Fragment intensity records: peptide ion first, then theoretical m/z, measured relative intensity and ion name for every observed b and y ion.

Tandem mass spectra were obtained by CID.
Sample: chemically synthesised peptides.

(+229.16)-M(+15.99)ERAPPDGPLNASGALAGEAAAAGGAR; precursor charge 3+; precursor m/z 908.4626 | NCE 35
502.273 2 y6
521.763 100 b7++
573.310 4 y7
644.347 7 y8
712.364 4 b11++
733.386 2 b4
747.882 7 b12++
773.390 4 y9
791.398 7 b13++
819.909 7 b14++
830.411 22 y10
841.434 7 y20++
855.428 13 b15++
898.948 2 y21++
901.449 13 y11
947.474 18 y22++
975.999 4 b18++
996.001 9 y23++
1014.533 9 y12
1031.519 2 y24++
1040.520 7 b19++
1042.519 11 b7
1076.039 4 b20++
1111.557 4 b21++
1142.591 4 y14
1147.076 4 b22++
1182.594 4 b23++
1229.623 9 y15
1300.660 4 y16
1681.862 56 y20

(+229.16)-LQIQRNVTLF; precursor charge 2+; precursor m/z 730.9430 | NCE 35
279.170 3 y2
343.254 15 b1
375.219 2 y6++
434.782 12 b5++
439.248 3 y7++
471.313 21 b2
491.803 22 b6++
541.338 28 b7++
584.397 17 b3
591.861 66 b8++
648.404 100 b9++
712.456 21 b4
749.430 8 y6
868.557 4 b5
877.489 10 y7
982.600 3 b6
990.573 13 y8
1081.668 9 b7
1118.632 24 y9
1182.716 8 b8
1295.800 2 b9

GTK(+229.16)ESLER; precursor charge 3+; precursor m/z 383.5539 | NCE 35
159.076 15 b2
175.119 13 y1
252.642 3 y4++
304.162 31 y2
317.164 8 y5++
323.192 33 b4++
366.708 44 b5++
417.246 62 y3
423.250 10 b6++
487.771 13 b7++
495.793 100 y6++
504.278 69 y4
516.334 23 b3
633.320 26 y5

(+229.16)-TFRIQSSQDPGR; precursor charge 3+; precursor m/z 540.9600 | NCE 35
175.119 3 y1
329.193 50 y3
330.159 9 y6++
331.218 1 b1
589.330 1 b8++
646.843 100 b9++
723.881 1 b11++

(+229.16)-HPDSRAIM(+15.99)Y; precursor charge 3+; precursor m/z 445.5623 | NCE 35
182.081 17 y1
290.158 8 b3++
329.117 6 y2
367.229 37 b1
411.725 4 b5++
436.203 31 y7++
484.729 58 y8++
503.785 19 b7++
577.303 100 b8++
579.309 8 b3
756.371 2 y6

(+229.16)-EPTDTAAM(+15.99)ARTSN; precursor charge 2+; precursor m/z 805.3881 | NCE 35
359.213 5 b1
672.340 14 b4
739.361 1 b12++
766.351 1 y7
773.388 100 b5
938.436 7 y9
1251.563 4 y12

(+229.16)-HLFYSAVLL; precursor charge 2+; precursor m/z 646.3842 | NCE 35
245.186 4 y2
395.726 2 b4++
439.242 2 b5++
474.761 33 b6++
524.295 100 b7++
580.837 55 b8++
627.382 1 b3
790.445 2 b4
948.514 5 b6
1047.583 12 b7

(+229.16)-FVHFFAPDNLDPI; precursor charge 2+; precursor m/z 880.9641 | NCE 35
344.182 3 y3
377.239 2 b1
476.307 2 b2
489.774 3 b6++
538.300 2 b7++
595.813 3 b8++
613.366 4 b3
652.835 4 b9++
686.336 2 y6
692.848 3 y12++
709.377 18 b10++
760.434 6 b4
766.890 100 b11++
783.388 11 y7
815.417 17 b12++
854.425 6 y8
907.503 7 b5
978.540 20 b6
1001.494 1 y9
1190.620 7 b8
1417.747 3 b10
1532.774 7 b11

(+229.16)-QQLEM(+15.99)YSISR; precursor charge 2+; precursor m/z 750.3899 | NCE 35
262.151 5 y2
358.229 40 b1
375.235 9 y3
462.267 11 y4
486.287 32 b2
571.779 7 y9++
599.371 31 b3
625.330 13 y5
728.414 100 b4
772.366 36 y6
875.449 19 b5
901.408 16 y7
1014.492 23 y8
1038.513 16 b6
1125.545 19 b7
1142.551 34 y9
1238.629 17 b8
1325.661 18 b9

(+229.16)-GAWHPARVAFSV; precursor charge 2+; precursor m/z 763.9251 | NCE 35
287.192 9 b1
358.229 20 b2
375.219 2 y7++
425.232 4 b6++
492.275 6 y9++
503.283 20 b7++
522.292 4 y5
544.308 56 b3
552.817 13 b8++
585.314 4 y10++
588.335 28 b9++
620.833 4 y11++
661.870 48 b10++
678.393 7 y6
681.367 74 b4
705.386 57 b11++
749.430 7 y7
846.483 100 y8
849.457 6 b6
983.542 39 y9
1169.621 19 y10
1175.664 6 b9
1240.659 6 y11
1322.732 4 b10